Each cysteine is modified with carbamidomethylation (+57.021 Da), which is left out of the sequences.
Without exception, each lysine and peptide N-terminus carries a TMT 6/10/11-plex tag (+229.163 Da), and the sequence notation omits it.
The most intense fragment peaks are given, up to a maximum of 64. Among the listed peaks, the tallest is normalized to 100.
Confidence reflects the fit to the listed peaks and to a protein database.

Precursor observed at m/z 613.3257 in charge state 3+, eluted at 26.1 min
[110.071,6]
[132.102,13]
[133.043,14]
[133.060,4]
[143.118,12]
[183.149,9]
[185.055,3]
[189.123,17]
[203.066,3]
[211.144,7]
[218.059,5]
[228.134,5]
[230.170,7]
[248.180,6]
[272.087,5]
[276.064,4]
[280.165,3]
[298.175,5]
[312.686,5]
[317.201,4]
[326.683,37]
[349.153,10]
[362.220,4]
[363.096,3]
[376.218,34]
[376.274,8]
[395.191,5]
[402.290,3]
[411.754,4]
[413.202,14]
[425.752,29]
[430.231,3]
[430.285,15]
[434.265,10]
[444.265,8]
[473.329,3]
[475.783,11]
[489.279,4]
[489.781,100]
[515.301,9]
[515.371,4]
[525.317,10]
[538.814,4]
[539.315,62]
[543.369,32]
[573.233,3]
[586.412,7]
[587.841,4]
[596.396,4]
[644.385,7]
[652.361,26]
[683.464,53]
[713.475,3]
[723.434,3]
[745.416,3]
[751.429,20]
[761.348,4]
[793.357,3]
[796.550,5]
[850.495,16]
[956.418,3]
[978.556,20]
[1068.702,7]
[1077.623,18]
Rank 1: VDAHVVQVPLSN[Deamidated]CGL (0.98)
Error: -2.9 ppm
Share of listed intensity explained: 69%
Bond coverage: 12 of 14
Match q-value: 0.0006
Protein: Uncharacterized protein (CTHT_0068470, G0SH28)
Location: 124-138
Organism: Chaetomium thermophilum
Neutral mass: 1836.955 Da
Peaks accounted for: {"y1": 132.102, "y2": 189.123, "y3": 349.153, "y7": 761.348, "b2": 444.265, "b3": 515.301, "b4": 652.361, "b4++": 326.683, "b5": 751.429, "b5++": 376.218, "b6": 850.495, "b6++": 425.752, "b7": 978.556, "b7++": 489.781, "b8": 1077.623, "b8++": 539.315, "b9++": 587.841, "b10++": 644.385, "b12++": 745.416, "a5": 723.434, "int PL-CO": 183.149, "int SN[Deamidated]-H2O": 185.055, "int SN[Deamidated]": 203.066, "int PL": 211.144, "int CG": 218.059, "int VQ": 228.134, "int N[Deamidated]C": 276.064, "int PLS-H2O": 280.165, "int PLS": 298.175, "int SN[Deamidated]C": 363.096, "int PLSN[Deamidated]": 413.202, "int PLSN[Deamidated]C": 573.233, "imm(H)": 110.071, "imm(C(cam))": 133.043, "whole tag": 230.170}

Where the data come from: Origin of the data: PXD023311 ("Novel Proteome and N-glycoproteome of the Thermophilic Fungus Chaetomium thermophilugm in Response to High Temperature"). Species sampled: Thermochaetoides thermophila. Experimental condition: strain: CGMCC 3.17990; material: mycelium; medium: CCM medium; time: 3 days growth; temperature: 30, 50 and 55 °C mixed in one TMT set; fraction: 14. Proteins were subjected to digestion with trypsin. Spectra were recorded on Q Exactive Plus using HCD fragmentation.